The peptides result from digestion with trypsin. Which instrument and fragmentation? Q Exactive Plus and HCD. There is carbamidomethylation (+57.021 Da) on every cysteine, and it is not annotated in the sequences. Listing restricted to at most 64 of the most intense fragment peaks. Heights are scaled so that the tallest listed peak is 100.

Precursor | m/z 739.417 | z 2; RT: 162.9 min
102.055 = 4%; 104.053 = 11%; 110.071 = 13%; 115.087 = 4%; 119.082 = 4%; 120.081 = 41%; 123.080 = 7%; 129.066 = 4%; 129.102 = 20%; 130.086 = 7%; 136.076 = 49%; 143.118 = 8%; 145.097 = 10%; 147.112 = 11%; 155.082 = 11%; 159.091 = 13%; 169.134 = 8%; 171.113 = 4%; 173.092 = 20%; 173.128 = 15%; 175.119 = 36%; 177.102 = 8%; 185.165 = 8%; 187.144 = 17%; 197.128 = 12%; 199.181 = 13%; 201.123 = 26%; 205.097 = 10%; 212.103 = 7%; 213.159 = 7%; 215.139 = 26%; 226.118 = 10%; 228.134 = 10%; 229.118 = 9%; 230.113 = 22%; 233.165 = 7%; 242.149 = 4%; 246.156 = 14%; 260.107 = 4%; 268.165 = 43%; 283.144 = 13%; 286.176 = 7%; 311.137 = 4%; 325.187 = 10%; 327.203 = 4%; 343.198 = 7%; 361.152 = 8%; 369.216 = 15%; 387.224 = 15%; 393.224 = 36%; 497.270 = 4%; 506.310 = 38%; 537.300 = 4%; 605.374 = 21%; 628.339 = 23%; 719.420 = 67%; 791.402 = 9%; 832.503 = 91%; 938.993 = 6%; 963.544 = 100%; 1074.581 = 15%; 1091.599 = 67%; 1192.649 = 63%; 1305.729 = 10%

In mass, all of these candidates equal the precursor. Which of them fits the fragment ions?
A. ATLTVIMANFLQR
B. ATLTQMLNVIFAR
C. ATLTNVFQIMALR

B, peptide ATLTQMLNVIFAR. b and y ions matched in the spectrum: 7 for A, 14 for B and 7 for C.

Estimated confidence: near certain
Fragment ions: 104.053 [immonium M]; 120.081 [immonium F]; 145.097 [a2]; 155.082 [b2-H2O]; 173.092 [b2]; 175.119 [y1]; 185.165 [internal VI-CO]; 187.144 [internal TL-CO]; 197.128 [internal TL-H2O]; 212.103 [internal TQ-H2O]; 213.159 [internal VI]; 215.139 [internal TL]; 228.134 [internal LN]; 230.113 [internal TQ]; 246.156 [y2]; 260.107 [internal QM]; 268.165 [b3-H2O]; 286.176 [b3]; 325.187 [internal LTQ-H2O]; 327.203 [internal LNV]; 343.198 [internal LTQ]; 361.152 [internal TQM]; 369.216 [b4-H2O]; 387.224 [b4]; 393.224 [y3]; 497.270 [b5-H2O]; 506.310 [y4]; 605.374 [y5]; 719.420 [y6]; 832.503 [y7]; 963.544 [y8]; 1074.581 [y9-NH3]; 1091.599 [y9]; 1192.649 [y10]; 1305.729 [y11]